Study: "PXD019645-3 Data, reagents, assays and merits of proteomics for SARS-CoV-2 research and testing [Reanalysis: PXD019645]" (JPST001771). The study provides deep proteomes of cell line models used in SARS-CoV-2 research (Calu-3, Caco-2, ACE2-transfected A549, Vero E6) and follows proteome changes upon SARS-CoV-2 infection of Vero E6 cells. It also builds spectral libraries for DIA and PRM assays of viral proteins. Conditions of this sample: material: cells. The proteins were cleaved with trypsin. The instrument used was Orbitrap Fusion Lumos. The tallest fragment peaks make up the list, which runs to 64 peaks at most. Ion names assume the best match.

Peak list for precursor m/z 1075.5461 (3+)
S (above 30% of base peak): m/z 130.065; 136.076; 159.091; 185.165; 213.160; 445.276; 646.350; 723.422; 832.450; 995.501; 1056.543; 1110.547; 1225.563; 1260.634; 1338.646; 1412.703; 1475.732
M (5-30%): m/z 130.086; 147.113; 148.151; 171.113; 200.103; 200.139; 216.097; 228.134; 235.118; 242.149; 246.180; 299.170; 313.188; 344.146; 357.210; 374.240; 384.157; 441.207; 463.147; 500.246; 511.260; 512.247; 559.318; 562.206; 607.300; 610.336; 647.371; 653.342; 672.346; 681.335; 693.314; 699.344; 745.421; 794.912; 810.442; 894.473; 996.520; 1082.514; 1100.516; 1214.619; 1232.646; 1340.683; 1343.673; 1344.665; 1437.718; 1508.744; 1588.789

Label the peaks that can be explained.
- 147.113: y(1)
- 246.180: y(2)
- 374.240: y(3)
- 445.276: y(4)
- 559.318: y(5)
- 646.350: y(6)
- 745.421: y(7)
- 832.450: y(8)
- 995.501: y(9)
- 1110.547: y(10)
- 1225.563: y(11)
- 1338.646: y(12)
- 1437.718: y(13)
- 1508.744: y(14)
- 213.160: b(2)
- 610.336: b(5)
- 723.422: b(6)
- 810.442: b(7)
- 1260.634: b(10)
- 681.335: b(11)++
- 1475.732: b(12)
- 1588.789: b(13)
- 794.912: b(13)++
- 894.473: b(15)++
- 130.086: y(1)-NH3
- 357.210: y(3)-NH3
- 1056.543: b(9)-H2O
- 1343.673: b(11)-H2O
- 672.346: b(11)-H2O++
- 185.165: a(2)
- 1232.646: a(10)
- 171.113: int AV
- 200.103: int QA
- 200.139: int NL-CO
- 216.097: int TN
- 228.134: int NL
- 235.118: int PH
- 242.149: int LQ
- 299.170: int QAV
- 313.188: int LQA
- 344.146: int LDD
- 699.344: int PHLSTY
- 136.076: imm. Y
- 159.091: imm. W

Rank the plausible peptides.
VLYPHLSTYWTNLQAVLDDYSVSNAQVK [0.99]

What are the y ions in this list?
y1, y2, y3, y4, y5, y6, y7, y8, y9, y10, y11, y12, y13 and y14.

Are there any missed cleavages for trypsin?
It has none.